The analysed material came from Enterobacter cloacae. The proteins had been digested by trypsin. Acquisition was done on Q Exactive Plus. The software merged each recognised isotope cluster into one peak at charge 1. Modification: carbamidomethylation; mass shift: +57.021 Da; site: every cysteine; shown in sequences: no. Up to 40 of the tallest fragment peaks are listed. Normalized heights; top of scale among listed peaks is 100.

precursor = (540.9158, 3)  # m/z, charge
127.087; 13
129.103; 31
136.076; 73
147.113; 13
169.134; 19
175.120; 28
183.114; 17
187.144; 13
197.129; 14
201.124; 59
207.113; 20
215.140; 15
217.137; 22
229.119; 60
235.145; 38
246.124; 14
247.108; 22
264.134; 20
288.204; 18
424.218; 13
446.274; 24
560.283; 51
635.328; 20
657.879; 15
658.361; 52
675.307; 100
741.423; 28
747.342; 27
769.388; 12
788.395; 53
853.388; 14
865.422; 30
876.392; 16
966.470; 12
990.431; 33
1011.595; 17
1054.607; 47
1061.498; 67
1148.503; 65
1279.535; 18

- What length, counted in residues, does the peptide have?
  The peptide is 15 residues long.

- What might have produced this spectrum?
  VEIMSANEGEHGGYK
Probability correct: 0.99

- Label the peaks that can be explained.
  129.103,y1-H2O
136.076,Y immonium
147.113,y1
201.124,a2
229.119,b2
424.218,y4
560.283,b5
747.342,y7
876.392,y8
990.431,y9
1148.503,y11
1279.535,y12